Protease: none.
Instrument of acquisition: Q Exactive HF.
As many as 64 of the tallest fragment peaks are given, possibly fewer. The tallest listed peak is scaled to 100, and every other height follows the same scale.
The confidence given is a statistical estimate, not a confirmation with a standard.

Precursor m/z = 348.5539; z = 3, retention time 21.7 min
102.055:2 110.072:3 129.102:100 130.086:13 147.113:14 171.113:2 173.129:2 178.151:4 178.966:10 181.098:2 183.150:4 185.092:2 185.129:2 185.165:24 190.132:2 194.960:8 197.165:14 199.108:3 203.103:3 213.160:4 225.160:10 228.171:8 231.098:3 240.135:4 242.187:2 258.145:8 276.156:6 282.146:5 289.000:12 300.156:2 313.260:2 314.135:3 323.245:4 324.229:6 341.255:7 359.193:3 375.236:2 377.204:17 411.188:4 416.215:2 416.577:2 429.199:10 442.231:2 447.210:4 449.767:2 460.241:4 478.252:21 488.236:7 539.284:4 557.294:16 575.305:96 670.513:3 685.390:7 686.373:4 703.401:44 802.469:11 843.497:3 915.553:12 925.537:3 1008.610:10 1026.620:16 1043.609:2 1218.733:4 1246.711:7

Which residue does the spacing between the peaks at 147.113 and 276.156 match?
Subtraction gives 129.043, which matches the residue mass of glutamate (E) (129.043).

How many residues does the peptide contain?
Length: 9 residues.

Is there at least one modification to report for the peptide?
None.

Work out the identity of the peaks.
147.113: y1 +K
276.156: y2 +E
377.204: y3 +T
478.252: y4 +T
575.305: y5 +P
703.401: y6 +K
802.469: y7 +V
915.553: y8 +L
242.187: b2 +KL
341.255: b3 +V
129.102: y1-H2O
130.086: y1-NH3
258.145: y2-H2O
359.193: y3-H2O
460.241: y4-H2O
557.294: y5-H2O
685.390: y6-H2O
686.373: y6-NH3
449.767: y8-NH3 2+
225.160: b2-NH3
323.245: b3-H2O
324.229: b3-NH3
313.260: a3
171.113: int(PT-CO)
181.098: int(PT-H2O)
185.092: int(TT-H2O)
185.165: int(LV-CO)
199.108: int(PT)
203.103: int(TT)
213.160: int(LV)
228.171: int(VK)
231.098: int(TE)
282.146: int(PTT-H2O)
300.156: int(PTT)
429.199: int(PTTE)
102.055: Imm-E

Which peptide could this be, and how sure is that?
1. KLVKPTTEK, 99%

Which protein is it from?
Ubiquitin-like modifier-activating enzyme 6 (UBA6, A0AVT1), residues 1011 to 1019.

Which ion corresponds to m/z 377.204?
At m/z 377.204 the ion is y3, which denotes the last 3 residues (TEK), charge 1+.

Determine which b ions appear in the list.
b2 and b3.

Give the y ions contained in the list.
y1, y2, y3, y4, y5, y6, y7 and y8.